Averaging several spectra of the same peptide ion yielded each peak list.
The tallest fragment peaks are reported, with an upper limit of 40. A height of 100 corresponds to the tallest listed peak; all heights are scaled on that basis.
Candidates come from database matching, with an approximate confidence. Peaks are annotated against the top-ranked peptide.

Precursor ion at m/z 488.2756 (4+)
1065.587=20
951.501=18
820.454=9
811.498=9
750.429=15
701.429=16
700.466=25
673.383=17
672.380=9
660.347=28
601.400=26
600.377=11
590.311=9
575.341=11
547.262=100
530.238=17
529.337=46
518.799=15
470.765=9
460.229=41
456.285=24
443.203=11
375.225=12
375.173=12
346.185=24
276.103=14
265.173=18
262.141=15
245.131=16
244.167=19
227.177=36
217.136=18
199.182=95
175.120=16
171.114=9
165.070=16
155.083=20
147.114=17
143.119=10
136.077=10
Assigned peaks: 136.077: immonium Y, 175.120: y1, 199.182: a2, 217.136: int. PF-CO, 227.177: b2, 245.131: int. PF, 346.185: y3, 443.203: y4-NH3, 460.229: y4, 530.238: y5-NH3, 547.262: y5, 660.347: y6, 672.380: int. PFLLSN
Best match: IIADKTKYPFLLSNGNR (90%)
Elemental formula: C89H144N24O25 | Residues whose order the peaks leave open: A3-L11, G15-N16

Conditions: The material is from Escherichia coli. Dissociation method: HCD.